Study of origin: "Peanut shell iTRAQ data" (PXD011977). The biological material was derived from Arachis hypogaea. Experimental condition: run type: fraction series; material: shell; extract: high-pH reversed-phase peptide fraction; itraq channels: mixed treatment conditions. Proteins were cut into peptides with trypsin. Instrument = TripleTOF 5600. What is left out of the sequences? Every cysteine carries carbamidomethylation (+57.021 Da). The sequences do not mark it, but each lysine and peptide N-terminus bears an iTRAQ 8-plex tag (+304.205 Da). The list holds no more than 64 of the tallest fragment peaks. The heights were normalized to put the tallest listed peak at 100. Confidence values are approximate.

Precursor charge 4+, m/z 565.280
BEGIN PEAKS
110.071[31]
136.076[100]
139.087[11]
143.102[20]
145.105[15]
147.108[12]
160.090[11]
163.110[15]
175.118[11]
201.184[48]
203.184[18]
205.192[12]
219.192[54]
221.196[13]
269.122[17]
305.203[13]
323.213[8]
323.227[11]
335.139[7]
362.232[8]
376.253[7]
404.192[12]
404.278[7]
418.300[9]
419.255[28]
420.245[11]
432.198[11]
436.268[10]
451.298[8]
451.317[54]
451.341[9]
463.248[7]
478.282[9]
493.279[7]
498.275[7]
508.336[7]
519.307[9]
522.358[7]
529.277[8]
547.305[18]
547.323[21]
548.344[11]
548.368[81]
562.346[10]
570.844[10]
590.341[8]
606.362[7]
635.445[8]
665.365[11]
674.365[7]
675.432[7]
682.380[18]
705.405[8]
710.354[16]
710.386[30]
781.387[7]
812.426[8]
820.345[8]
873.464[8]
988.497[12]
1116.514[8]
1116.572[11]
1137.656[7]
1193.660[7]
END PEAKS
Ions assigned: 451.317 [y1], 548.368 [y2], 419.255 [b1], 547.305 [b2], 710.386 [b3], 873.464 [b4], 988.497 [b5], 1116.514 [b6], 519.307 [a2], 682.380 [a3], 269.122 [int PGN], 335.139 [int GNY], 136.076 [imm Y]
Candidates:
  NQYYDQPGNYYPK: 0.99
Mods: only the fixed ones; Calculated monoisotopic mass: 2257.1265 Da; Protein's organism: Arachis hypogaea; Observed mass: 2257.091 Da; Order taken from the database: P7-Y11